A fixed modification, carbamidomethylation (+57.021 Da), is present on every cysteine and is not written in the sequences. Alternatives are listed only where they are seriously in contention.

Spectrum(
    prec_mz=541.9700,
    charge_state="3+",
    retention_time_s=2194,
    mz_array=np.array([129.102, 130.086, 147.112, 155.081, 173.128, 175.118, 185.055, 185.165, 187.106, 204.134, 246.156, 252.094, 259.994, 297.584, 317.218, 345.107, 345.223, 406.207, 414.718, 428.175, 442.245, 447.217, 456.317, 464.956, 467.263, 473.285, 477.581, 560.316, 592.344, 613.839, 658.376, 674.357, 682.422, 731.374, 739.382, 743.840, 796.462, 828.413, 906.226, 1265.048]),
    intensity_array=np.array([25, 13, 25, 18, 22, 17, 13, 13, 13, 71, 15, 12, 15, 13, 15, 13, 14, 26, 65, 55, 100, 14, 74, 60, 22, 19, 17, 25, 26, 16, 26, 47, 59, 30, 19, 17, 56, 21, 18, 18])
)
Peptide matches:
1. [+42.0106]-LSRVLANPGNSQVAR (prob. 99%)
Mass error: +1.8 ppm
Explained intensity: 34%
Bond coverage: 9 of 14
Species: Homo sapiens
Residues the ladder does not order: L1-A6
What each peak is: 175.118 = y1 +R | 246.156 = y2 +A | 345.223 = y3 +V | 473.285 = y4 +Q | 560.316 = y5 +S | 674.357 = y6 +N | 731.374 = y7 +G | 414.718 = y8 2+ +P | 682.422 = b6 | 796.462 = b7 +N | 406.207 = y8-NH3 2+ | 467.263 = b9-NH3 2+

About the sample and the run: This one is from Homo sapiens. Fragmentation: HCD.